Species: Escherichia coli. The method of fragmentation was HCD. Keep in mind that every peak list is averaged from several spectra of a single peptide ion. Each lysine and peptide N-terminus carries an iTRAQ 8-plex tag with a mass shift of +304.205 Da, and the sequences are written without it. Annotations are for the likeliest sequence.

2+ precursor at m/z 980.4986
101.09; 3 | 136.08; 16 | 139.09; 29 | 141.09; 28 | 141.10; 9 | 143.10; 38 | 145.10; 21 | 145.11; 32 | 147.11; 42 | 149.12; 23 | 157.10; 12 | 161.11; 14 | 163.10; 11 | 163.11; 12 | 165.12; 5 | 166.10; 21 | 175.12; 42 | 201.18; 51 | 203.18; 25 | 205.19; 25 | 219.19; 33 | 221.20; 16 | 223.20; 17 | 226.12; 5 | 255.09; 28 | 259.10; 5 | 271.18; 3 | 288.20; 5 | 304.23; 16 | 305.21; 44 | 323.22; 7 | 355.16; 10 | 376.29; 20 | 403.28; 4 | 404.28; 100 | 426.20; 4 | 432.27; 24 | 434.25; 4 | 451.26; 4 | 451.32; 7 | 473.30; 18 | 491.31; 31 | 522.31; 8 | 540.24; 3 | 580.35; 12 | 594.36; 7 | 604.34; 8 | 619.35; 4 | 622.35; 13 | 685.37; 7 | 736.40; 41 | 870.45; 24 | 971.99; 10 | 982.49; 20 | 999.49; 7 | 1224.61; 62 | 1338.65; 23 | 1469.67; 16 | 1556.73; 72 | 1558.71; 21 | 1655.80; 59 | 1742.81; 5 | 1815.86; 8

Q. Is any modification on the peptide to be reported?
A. No.

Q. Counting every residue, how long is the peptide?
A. Residues: 14.

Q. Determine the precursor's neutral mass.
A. 1958.983 Da. Working: subtract the proton mass 1.00728 from the m/z, then multiply by 2.

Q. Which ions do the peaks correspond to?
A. 136.08: imm. Y | 175.12: y1 | 226.12: internal-PQ | 271.18: y2-NH3 | 288.20: y2 | 305.21: intact tag | 355.16: internal-PQE | 376.29: a1 | 404.28: b1 | 426.20: internal-PQEA | 434.25: y3-NH3 | 451.26: y3 | 473.30: b2-H2O | 491.31: b2 | 522.31: y4 | 540.24: internal-PQEAN | 594.36: a3 | 604.34: b3-H2O | 622.35: b3 | 685.37: y5 | 736.40: b4 | 870.45: y7 | 971.99: p-NH3++ | 982.49: y8-NH3 | 999.49: y8 | 1224.61: y10 | 1338.65: y11 | 1469.67: y12 | 1556.73: y13 | 1655.80: b12-NH3

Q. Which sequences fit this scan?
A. VSMNPQEANYAYLR (0.99)

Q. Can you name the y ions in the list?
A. y1, y2, y3, y4, y5, y7, y8, y10, y11, y12 and y13.

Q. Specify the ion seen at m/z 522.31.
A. Peak m/z 522.31 -> y4: the last 4 residues (AYLR), charge 1+.

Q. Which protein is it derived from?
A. Inducible ornithine decarboxylase (speF, P24169), residues 624 to 637.

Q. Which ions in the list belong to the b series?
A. b1, b2, b3 and b4.